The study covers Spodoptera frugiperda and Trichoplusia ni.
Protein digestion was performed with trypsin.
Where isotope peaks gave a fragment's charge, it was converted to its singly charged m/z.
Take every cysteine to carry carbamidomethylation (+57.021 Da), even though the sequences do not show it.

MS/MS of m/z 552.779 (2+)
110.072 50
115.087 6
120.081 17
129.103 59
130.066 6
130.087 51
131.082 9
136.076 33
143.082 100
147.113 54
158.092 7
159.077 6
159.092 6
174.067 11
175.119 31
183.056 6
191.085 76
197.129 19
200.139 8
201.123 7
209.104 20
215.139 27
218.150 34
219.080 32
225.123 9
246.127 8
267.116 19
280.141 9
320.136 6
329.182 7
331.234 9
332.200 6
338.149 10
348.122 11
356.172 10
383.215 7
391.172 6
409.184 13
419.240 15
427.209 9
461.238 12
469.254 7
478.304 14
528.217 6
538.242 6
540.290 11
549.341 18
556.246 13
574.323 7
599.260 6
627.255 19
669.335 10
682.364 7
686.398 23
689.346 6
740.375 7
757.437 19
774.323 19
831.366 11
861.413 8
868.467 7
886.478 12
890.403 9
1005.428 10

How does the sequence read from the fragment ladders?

At charge 2+, a precursor m/z of 552.779 gives a neutral mass of 1103.543 Da.

y ladder from the C-terminus, baseline water + proton = 19.018:
y1 147.113: +128.095 = K
y2 218.150: +71.037 = A
y3 331.234: +113.084 = L/I
y4 478.304: +147.070 = F
y5 549.341: +71.037 = A
y6 686.398: +137.057 = H
y7 757.437: +71.039 = A
y8 886.478: +129.041 = E
Final y -> MH+: 218.07 = perhaps A + M(+15.99), or M + S (order unknown)

b ladder from the N-terminus, baseline proton = 1.007:
b2 219.080: +218.073 = perhaps A + M(+15.99), or M + S (order unknown)
b3 348.122: +129.042 = E
b? 627.255: +279.133 = a gap (residues unknown)
b? 774.323: +147.068 = F
From the final b ion to the whole peptide (MH+ minus water): 312.22 = perhaps R + R

These singly charged ions give only part of the sequence: <218.073>EAHAFLAK. Any L could be I.

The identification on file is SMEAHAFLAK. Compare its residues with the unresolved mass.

SM accounts for the 218.073 gap (calc. 218.073).
The peptide's calculated mass is 1103.543 Da.

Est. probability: 0.99
Fragment annotation: 110.07 H immonium | 120.08 F immonium | 129.10 y1-H2O | 130.09 y1-NH3 | 147.11 y1 | 191.09 a2 | 200.14 y2-H2O | 201.12 y2-NH3 | 209.10 internal AH | 218.15 y2 | 219.08 b2 | 280.14 internal AHA | 331.23 y3 | 332.20 internal AFL | 348.12 b3 | 356.17 internal HAF | 409.18 internal EAHA | 427.21 internal AHAF | 469.25 internal HAFL | 478.30 y4 | 549.34 y5 | 599.26 a6 | 627.26 b6 | 686.40 y6 | 757.44 y7 | 774.32 b7 | 868.47 y8-H2O | 886.48 y8